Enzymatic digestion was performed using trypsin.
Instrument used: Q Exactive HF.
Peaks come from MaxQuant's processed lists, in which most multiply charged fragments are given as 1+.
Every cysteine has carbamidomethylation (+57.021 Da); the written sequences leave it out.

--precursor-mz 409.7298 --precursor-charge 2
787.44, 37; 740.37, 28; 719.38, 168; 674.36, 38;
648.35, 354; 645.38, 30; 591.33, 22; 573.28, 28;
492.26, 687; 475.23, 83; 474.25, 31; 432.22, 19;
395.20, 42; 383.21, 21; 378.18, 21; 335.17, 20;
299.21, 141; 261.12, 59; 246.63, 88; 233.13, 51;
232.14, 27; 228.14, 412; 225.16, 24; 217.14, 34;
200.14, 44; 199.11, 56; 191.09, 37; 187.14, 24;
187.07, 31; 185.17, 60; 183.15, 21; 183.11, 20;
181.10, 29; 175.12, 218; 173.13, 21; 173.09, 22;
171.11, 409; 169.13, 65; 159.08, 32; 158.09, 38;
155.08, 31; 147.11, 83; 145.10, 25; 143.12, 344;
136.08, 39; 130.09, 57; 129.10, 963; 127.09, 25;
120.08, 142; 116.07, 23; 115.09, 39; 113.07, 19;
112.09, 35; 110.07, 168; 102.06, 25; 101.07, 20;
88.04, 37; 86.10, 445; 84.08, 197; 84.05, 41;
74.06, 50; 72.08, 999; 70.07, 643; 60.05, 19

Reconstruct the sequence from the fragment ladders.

The neutral mass calculated from the precursor m/z 409.7298 and charge 2+ is 817.445 Da.

The y series goes from the C-terminus, and its starting value is water plus a proton (19.018):
y1 175.12: +156.10 = R
y2 232.14: +57.02 = G
y3 395.20: +163.06 = Y
y4 492.26: +97.06 = P
y5 591.33: +99.07 = V
y6 648.35: +57.02 = G
y7 719.38: +71.03 = A
The last y ion falls 99.07 short of MH+, which corresponds to V

We read the b series from the N-terminus, starting from a proton (1.007):
b2 171.11: +170.10 = a gap, perhaps A + V, or G + L/I
b3 228.14: +57.03 = G

The matching sequence is VAGVPYGR, which has a calculated mass of 817.445 Da.

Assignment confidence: 0.99
Labelled peaks: 70.07 [immonium P], 72.08 [immonium V], 112.09 [immonium R-NH3], 136.08 [immonium Y], 143.12 [a2], 158.09 [y1-NH3], 171.11 [b2], 175.12 [y1], 200.14 [a3], 228.14 [b3], 232.14 [y2], 233.13 [int PY-CO], 246.63 [y4^2], 261.12 [int PY], 378.18 [y3-NH3], 395.20 [y3], 474.25 [y4-H2O], 475.23 [y4-NH3], 492.26 [y4], 591.33 [y5], 648.35 [y6], 719.38 [y7]